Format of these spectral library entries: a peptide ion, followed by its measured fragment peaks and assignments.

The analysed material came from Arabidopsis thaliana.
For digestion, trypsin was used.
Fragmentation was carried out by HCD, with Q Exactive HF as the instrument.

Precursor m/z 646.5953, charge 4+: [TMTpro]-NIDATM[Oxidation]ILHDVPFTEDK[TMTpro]
102.06 7 immonium E
110.07 11 immonium H
120.08 27 immonium F
136.08 4
180.10 9
199.07 4
203.10 4
217.10 5
217.13 5
230.17 15
232.18 4
253.09 7
263.07 8
305.21 14 cleaved tag
328.17 4
352.16 4 int. HDV
362.24 5
366.18 4 int. LHD
378.10 7
388.29 9
403.72 10
404.28 4
418.30 11
419.26 7 b1+
450.32 4
451.32 100 y1+
474.74 7
475.32 10
508.34 4
517.37 7
532.34 5 b2+
533.32 5
550.39 17
564.40 10
566.35 22 y2+
590.35 31
665.42 8
690.87 12
695.39 8 y3+
718.40 5 b4+
722.87 24 b10++
737.41 9
738.42 10
758.41 4
772.41 8 b11++
780.44 13
796.44 6 y4+
806.43 12
807.44 13
821.51 4
824.45 12
825.45 12
863.48 4
864.48 4
868.49 4
877.47 5
878.48 5
891.47 25
895.48 17
896.49 21
966.49 6 b6+
1004.58 12
1009.59 4
1079.60 4
Estimated probability: 0.99

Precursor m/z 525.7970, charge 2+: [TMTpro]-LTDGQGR
101.07 32 immonium Q
102.06 9
110.07 23
112.09 15 immonium R-NH3
115.09 7
116.07 7
120.08 15
136.08 6
157.10 8
158.09 22 y1-NH3+
159.08 4
169.06 5
172.11 4
173.13 6
174.12 6
175.12 57 y1+
186.09 10
198.09 9
199.07 4
201.12 4
215.11 8 y2-NH3+
230.17 27
232.14 5 y2+
232.18 8
255.11 9
273.12 7
285.16 8
305.21 37 cleaved tag
360.26 19
376.25 5
382.18 4
383.17 5
388.29 16
392.25 8
417.22 100 y4+
418.30 13 b1+
442.23 14
446.27 34
451.32 48
470.22 6
489.34 4
519.35 4 b2+
561.30 4
562.35 4
565.37 7
566.35 45
580.36 20
604.32 6
634.37 17 b3+
679.43 10
691.40 4 b4+
732.38 5
766.46 13
821.42 6
873.43 8
875.45 12
876.44 18
878.46 5
890.45 24
891.45 39
892.46 42
893.46 86
921.47 5
922.46 6
Estimated probability: 0.98

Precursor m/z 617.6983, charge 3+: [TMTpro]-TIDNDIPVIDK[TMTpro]
102.06 19
120.08 52
136.08 27
155.08 28
159.09 20
169.13 47
175.12 9
183.15 10
197.13 29
201.12 15
211.14 9
230.17 36
232.18 8
268.17 25
298.18 7
305.21 39 cleaved tag
324.22 13
372.75 20
388.29 24
397.77 9
406.26 19 b1+
418.30 7
420.24 12
450.27 8
450.32 8
451.32 100 y1+
452.28 8
504.31 8
512.82 7
519.35 13 b2+
523.32 6
538.35 8
548.34 7 y2-H2O+
550.39 12
562.35 10
566.35 29 y2+
567.31 7
570.33 9
579.38 12
580.36 9
606.30 24
619.37 8
627.34 6
627.84 72
634.37 19 b3+
647.44 19
651.38 13
652.40 10
653.39 9
679.43 30 y3+
684.39 11
708.42 9
744.49 14
748.41 8 b4+
748.91 13
778.50 6 y4+
792.38 12
838.43 24
863.44 61 b5+
875.55 14 y5+
976.55 7
986.51 9
1006.50 16
1100.59 7
Estimated probability: 0.99

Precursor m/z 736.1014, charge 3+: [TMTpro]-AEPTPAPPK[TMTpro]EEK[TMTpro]
169.10 7 int. PA
173.15 5
199.11 8 int. PT
230.17 45
232.18 10
305.21 24 cleaved tag
348.26 12 a1+
367.20 5 int. PTPA
376.25 53 b1+
388.29 12
451.32 19 y1+
468.28 7
477.30 12 a2+
504.29 6
505.29 98 b2+
580.36 9 y2+
602.35 7 b3+
605.32 11
619.88 11 y5++
635.40 6
659.36 9
667.91 11
668.41 100 y6++
675.40 11 a4+
685.38 15 b4-H2O+
703.39 49 b4+
708.37 5
709.41 10 y3+
752.45 19 y8++
756.45 4 int. PPK[TMTpro]E
843.49 15 a6+
851.51 11 y10++
871.48 45 b6+
885.51 5 int. PPK[TMTpro]EE
951.55 4
989.07 6
1002.56 5
1017.09 5
1023.58 6
1024.08 11
1025.09 17
1025.59 26
1106.65 7
1175.69 10
1176.68 13
1178.69 19
1179.69 27
1180.69 30
1238.76 19 y5+
1312.74 5
1314.75 5
1315.73 6
1316.75 4
1334.83 5
1335.81 35 y6+
1346.77 5
1347.80 5
1348.79 8
1503.90 6 y8+
1545.87 5
1888.05 4
1892.04 7
1894.05 8
1896.06 11
Estimated probability: 0.99